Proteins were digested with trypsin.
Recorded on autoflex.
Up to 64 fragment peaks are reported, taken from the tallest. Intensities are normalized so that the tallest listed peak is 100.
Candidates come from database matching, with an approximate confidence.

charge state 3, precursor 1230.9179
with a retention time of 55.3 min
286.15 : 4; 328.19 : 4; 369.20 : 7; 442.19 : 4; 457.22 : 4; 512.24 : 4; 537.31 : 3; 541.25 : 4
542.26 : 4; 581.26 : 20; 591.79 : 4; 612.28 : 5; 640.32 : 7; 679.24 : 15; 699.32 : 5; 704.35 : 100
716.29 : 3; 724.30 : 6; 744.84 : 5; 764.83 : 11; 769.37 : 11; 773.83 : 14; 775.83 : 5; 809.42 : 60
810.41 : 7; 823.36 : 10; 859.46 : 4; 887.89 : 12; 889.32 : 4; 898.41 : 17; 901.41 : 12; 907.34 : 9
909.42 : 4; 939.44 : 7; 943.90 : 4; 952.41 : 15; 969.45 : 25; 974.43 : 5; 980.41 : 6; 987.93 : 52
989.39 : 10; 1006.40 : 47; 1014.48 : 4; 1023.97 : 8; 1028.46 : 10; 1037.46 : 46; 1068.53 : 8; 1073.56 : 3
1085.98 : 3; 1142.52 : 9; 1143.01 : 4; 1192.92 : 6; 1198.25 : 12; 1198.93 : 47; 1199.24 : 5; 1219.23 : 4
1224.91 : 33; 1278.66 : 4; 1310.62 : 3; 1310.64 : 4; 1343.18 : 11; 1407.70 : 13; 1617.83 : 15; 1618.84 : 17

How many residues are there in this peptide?
33 residues.

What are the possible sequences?
ERPES[Phospho]PMVPSEQVVEEAVPLPPQALTTSQDGHR (prob. 99%)

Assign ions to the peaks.
ion	m/z
b2	286.15
y3	369.20
internal PSEQ	442.19
b4	512.24
b5-98	581.26
y5	612.28
internal PSEQVV	640.32
b5	679.24
y6	699.32
y13^2	704.35
b12^2	724.30
b13-18^2	764.83
b13^2	773.83
y15^2	809.42
b14^2	823.36
b15^2	887.89
b7-18	889.32
y8	901.41
b7	907.34
b16-17^2	943.90
b16^2	952.41
b17^2	987.93
b8	1006.40
y9	1014.48
b18-18^2	1028.46
b18^2	1037.46
b19^2	1085.98
b20^2	1142.52
p-98^3	1198.25
p-18^3	1224.91
y12	1310.64
y25^2	1343.18
y13	1407.70
y15	1617.83
y15 M+1	1618.84